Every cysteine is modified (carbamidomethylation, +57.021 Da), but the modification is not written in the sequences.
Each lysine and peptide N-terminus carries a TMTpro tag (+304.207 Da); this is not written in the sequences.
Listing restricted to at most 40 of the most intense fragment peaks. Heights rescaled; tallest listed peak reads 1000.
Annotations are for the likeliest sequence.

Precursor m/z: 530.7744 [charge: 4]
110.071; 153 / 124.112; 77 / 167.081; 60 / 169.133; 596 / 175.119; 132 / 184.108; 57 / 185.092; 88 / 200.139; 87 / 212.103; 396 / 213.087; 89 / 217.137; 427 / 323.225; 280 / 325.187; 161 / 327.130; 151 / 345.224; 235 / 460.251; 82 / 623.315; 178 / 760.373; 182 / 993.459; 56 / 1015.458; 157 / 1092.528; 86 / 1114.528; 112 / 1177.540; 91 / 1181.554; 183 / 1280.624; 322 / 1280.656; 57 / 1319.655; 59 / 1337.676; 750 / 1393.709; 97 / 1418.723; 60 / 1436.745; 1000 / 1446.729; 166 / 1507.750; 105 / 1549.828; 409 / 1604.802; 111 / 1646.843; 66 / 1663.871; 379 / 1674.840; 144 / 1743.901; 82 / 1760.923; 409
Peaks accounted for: 175.119: y1 | 345.224: y3 | 460.251: y4 | 623.315: y5 | 760.373: y6 | 1015.458: y9-H2O | 1114.528: y10-H2O | 110.071: H immonium
First choice: IMDPNIVGSEHYDVAR (high)
Modified residues: only the fixed ones
Molecular formula: C86[13C]7H147N23[15N]2O29S
Mass error: -0.4 ppm
Intensity explained: 15%
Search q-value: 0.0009
Order not shown by the fragments: I1-E10, V14-A15

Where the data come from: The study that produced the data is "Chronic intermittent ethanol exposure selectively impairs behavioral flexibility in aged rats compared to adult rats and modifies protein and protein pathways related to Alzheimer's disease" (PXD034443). The sample was obtained from Rattus norvegicus. Sample conditions: material: hippocampus; time: young adult (8 weeks old at start); tmt mix: ethanol gavage and water gavage rats; fraction: 22. Cleavage enzyme: trypsin. The spectra were recorded on Q Exactive HF.